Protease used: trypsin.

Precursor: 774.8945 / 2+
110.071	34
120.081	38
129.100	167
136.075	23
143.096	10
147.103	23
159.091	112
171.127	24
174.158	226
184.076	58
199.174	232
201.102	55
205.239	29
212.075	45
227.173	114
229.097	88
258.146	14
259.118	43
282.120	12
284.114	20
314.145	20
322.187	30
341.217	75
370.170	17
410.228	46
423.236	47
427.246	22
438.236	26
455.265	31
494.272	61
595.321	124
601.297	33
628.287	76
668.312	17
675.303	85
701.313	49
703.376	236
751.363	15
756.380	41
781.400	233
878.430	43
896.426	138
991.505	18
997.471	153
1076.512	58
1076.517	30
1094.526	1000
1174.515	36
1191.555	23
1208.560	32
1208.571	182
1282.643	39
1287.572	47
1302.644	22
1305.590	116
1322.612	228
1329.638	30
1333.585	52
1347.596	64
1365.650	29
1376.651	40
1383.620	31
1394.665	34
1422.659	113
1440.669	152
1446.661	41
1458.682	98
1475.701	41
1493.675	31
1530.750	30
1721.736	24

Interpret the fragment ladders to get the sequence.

The neutral mass calculated from the precursor m/z 774.8945 and charge 2+ is 1547.774 Da.

y series, read from the C-terminus, starting from water plus a proton (19.018):
y2 322.187: +303.169 = a gap (could be F + R, in either order)
y3 423.236: +101.049 = T
y4 494.272: +71.036 = A
y5 595.321: +101.049 = T
y6 781.400: +186.079 = W
y7 896.426: +115.026 = D
y8 997.471: +101.045 = T
y9 1094.526: +97.055 = P
y10 1208.571: +114.045 = N
y11 1322.612: +114.041 = N
From the final y ion to the full peptide (MH+): 226.17 = perhaps L/I + L/I

We read the b series from the N-terminus, starting from a proton (1.007):
b2 227.173: +226.166 = perhaps L/I + L/I
b3 341.217: +114.044 = N
b4 455.265: +114.048 = N

From these steps alone: [226.166]NNPTDWTAT[303.169].

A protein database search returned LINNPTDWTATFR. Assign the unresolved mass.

LI accounts for the 226.166 gap (calc. 226.168).
FR accounts for the 303.169 gap (calc. 303.170).
Whole peptide: calculated 1547.773 Da, measured 1547.774.

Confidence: 99%
Fragment ions:
120.081 immonium F
159.091 immonium W
227.173 b2
322.187 y2
341.217 b3
423.236 y3
438.236 b4-NH3
455.265 b4
494.272 y4
595.321 y5
751.363 b7-NH3
781.400 y6
896.426 y7
997.471 y8
1076.517 y9-H2O
1094.526 y9
1208.571 y10
1305.590 y11-NH3
1322.612 y11